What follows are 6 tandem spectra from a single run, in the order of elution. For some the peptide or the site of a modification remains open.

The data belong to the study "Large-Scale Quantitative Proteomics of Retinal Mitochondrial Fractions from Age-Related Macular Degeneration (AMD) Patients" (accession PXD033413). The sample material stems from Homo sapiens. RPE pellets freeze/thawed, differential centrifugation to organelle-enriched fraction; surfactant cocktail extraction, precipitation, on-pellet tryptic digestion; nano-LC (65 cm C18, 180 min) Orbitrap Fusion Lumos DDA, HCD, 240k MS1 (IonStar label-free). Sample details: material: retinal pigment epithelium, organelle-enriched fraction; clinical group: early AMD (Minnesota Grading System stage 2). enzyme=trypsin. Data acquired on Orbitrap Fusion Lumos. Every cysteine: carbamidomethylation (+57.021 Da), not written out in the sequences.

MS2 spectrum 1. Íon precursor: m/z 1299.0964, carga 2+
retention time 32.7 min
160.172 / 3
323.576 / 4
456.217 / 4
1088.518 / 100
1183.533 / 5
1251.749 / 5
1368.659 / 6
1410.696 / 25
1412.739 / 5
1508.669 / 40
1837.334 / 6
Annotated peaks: none made
Candidate: unidentified

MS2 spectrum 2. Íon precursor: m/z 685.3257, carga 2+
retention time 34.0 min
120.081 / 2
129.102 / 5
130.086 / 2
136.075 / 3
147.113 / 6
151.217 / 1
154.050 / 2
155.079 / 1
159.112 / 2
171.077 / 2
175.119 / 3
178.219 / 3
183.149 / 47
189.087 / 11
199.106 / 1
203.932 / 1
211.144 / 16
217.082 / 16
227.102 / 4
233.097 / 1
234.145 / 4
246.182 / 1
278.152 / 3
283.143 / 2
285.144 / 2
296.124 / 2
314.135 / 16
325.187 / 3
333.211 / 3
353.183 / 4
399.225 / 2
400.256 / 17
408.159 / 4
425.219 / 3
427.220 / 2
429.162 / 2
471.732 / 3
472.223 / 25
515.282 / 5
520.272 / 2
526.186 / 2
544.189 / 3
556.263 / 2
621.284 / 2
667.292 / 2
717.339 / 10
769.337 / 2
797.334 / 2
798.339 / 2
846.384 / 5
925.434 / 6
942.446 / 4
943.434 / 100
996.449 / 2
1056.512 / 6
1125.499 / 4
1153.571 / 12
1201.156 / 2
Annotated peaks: y9+ at 943.434, internal PI-CO at 183.149, y9++ at 472.223, y4+ at 400.256, b2+ at 217.082, internal PI at 211.144, b3+ at 314.135, y11+ at 1153.571, a2+ at 189.087, y7+ at 717.339, y1+ at 147.113, y9-H2O+ at 925.434, y10+ at 1056.512, y5+ at 515.282, y8+ at 846.384, y1-H2O+ at 129.102, internal EP at 227.102, internal PESN(+0.98)D at 544.189, a4+ at 399.225, b4+ at 427.220, internal PESN(+0.98) at 429.162, b3-H2O+ at 296.124, y1-NH3+ at 130.086, y2+ at 246.182, internal EP-CO at 199.106
Candidate: SEPIPESN(+0.98)DGPVK
Chance of being right: 0.98
Formula: C58H92N14O24
Theoretical neutral mass: 1368.6409 Da
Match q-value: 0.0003
Species: Homo sapiens

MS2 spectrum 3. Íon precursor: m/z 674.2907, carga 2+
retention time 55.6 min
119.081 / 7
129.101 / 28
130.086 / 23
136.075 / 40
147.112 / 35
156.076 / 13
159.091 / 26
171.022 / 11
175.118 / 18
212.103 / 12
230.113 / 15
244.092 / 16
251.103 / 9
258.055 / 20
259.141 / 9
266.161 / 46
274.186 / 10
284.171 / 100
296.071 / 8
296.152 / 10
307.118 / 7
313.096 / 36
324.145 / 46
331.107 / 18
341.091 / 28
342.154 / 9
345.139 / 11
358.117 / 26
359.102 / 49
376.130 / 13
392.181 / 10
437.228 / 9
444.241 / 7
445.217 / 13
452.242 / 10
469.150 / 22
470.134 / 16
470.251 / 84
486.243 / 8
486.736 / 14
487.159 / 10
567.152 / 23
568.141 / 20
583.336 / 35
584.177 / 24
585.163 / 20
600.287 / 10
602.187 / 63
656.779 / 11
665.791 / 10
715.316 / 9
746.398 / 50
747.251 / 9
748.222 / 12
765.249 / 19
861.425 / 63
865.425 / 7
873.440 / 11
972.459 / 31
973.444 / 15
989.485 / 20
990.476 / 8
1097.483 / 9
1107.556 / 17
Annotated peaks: y2+ at 284.171, y3+ at 470.251, b5+ at 602.187, y6+ at 861.425, y5+ at 746.398, b3+ at 359.102, internal WH at 324.145, y2-H2O+ at 266.161, imm Y at 136.075, y4+ at 583.336, y1+ at 147.112, y7-NH3+ at 972.459, y1-H2O+ at 129.101, b3-H2O+ at 341.091, imm W at 159.091, b5-H2O+ at 584.177, y1-NH3+ at 130.086, b4-H2O+ at 469.150, b2+ at 258.055, b5-NH3+ at 585.163, y7+ at 989.485, b6+ at 765.249, a3+ at 331.107, b4-NH3+ at 470.134, internal QD at 244.092, internal TQ at 230.113, y7-NH3++ at 486.736, b6-NH3+ at 748.222, internal TQ-H2O at 212.103, internal TQD at 345.139, internal DYI at 392.181, internal WH-CO at 296.152, y3-H2O+ at 452.242, b4+ at 487.159, internal IWH at 437.228, y7-H2O++ at 486.243
Candidate: CN(-17.03)TQDYIWHK
Chance of being right: 0.60
Other possibilities: CNTQ(-17.03)DYIWHK (0.10); something else (0.30)
These differ only in where the modification sits.

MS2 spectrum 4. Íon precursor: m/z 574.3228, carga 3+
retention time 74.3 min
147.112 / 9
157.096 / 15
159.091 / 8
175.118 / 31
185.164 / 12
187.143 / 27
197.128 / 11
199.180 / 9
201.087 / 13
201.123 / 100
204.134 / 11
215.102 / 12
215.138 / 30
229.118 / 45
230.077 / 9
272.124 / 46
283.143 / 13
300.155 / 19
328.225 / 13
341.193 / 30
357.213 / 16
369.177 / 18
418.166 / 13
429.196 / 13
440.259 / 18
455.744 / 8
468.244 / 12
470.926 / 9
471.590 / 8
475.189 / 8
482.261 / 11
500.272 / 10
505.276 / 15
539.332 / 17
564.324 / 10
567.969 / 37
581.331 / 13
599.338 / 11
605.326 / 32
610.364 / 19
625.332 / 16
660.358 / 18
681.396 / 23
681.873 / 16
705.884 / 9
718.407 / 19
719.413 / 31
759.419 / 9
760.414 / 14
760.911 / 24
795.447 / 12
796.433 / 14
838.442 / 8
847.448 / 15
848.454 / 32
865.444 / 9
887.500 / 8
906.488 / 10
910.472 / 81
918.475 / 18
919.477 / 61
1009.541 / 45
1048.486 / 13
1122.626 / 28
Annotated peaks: y9+ at 910.472, b3+ at 272.124, y10+ at 1009.541, y3+ at 341.193, y11+ at 1122.626, y7+ at 681.396, y6+ at 610.364, y4+ at 440.259, y5+ at 539.332, b2+ at 157.096, y10++ at 505.276, internal ITI at 328.225, b6-H2O+ at 581.331, y8+ at 795.447, b5-H2O+ at 468.244, y2+ at 204.134, b6+ at 599.338, y1+ at 147.112, b15++ at 759.419, y9++ at 455.744
Candidate: VGDITILVN(+0.98)NAAVVHGK
Chance of being right: 0.60
Other possibilities: VGDITILVNN(+0.98)AAVVHGK (0.35)
These differ only in where the modification sits.
Species: Homo sapiens

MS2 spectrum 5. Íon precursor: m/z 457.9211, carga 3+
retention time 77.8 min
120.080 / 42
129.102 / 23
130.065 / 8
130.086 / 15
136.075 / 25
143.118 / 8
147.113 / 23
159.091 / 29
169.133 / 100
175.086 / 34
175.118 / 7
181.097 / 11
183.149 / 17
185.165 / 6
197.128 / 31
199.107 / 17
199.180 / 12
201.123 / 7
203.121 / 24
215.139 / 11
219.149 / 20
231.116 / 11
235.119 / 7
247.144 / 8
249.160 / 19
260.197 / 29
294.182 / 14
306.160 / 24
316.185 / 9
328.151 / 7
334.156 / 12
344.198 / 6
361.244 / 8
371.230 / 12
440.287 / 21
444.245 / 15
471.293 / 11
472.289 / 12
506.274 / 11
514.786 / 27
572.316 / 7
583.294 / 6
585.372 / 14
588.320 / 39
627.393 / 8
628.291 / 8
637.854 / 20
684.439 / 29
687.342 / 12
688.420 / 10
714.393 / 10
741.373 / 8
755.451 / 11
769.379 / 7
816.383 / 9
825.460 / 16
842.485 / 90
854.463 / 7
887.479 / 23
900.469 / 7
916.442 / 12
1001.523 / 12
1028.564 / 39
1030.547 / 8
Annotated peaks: a2+ at 169.133, y7+ at 842.485, imm F at 120.080, y8+ at 1028.564, y9++ at 588.320, b2+ at 197.128, imm W at 159.091, y2+ at 260.197, y8++ at 514.786, internal FW-CO at 306.160, y1+ at 147.113, y1-H2O+ at 129.102, internal VF-CO at 219.149, y10++ at 637.854, y7-NH3+ at 825.460, y1-NH3+ at 130.086, internal FW at 334.156, y6+ at 755.451, y4+ at 471.293, y8-NH3++ at 506.274, y5+ at 627.393, internal VF at 247.144, b3+ at 344.198
Candidate: PVFWSQRPNLK
Chance of being right: 0.99
Formula: C65H98N18O15
Theoretical neutral mass: 1370.7459 Da
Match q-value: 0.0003
Species: Homo sapiens

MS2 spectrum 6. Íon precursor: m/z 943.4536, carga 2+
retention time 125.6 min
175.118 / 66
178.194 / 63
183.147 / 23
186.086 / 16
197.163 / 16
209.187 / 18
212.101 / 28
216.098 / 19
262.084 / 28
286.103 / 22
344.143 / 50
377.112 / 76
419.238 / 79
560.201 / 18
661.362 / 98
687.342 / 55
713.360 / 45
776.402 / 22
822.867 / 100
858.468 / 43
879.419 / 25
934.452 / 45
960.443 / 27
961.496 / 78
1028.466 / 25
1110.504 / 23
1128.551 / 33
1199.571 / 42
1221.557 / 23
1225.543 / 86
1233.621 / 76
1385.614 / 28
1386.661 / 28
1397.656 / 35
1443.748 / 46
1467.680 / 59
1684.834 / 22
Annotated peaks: y13++ at 822.867, y5+ at 661.362, b10+ at 1225.543, y3+ at 419.238, y1+ at 175.118, b12+ at 1467.680, b6+ at 687.342, precursor-H2O++ at 934.452, y9+ at 1199.571, internal PN at 212.101, y14++ at 879.419, b9+ at 1110.504, y6+ at 776.402
Candidate: KIPNPDFFEDLEPFR plus a sodium ion in place of a proton (+21.982 Da), site not determined
Chance of being right: 0.90
Species: Homo sapiens